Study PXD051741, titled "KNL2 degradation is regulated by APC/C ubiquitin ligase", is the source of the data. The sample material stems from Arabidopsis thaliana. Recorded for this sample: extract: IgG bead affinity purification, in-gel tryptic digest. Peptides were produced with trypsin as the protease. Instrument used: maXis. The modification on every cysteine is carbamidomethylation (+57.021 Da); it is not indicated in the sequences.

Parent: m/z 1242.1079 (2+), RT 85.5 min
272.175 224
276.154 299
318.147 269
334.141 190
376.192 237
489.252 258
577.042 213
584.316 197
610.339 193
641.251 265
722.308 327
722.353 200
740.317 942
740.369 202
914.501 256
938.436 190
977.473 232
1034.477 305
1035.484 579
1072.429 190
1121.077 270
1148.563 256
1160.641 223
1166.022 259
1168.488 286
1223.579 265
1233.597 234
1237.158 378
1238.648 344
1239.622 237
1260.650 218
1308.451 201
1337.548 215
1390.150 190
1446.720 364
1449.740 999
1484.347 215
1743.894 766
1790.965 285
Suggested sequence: TDNYFVPSLWLIPGFDDELNK
Posterior probability: 90%
Chemical formula: C117H167N25O35 | Precursor error: -1.8 ppm | Matched intensity: 39% | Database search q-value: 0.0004
What each peak is: 1034.477 -> y9+, 1260.650 -> y11+, 1446.720 -> y12+, 1743.894 -> y15+, 641.251 -> b5+, 740.317 -> b6+, 1223.579 -> b10+, 1449.740 -> b12+, 722.308 -> b6-H2O+, 1233.597 -> precursor-NH3++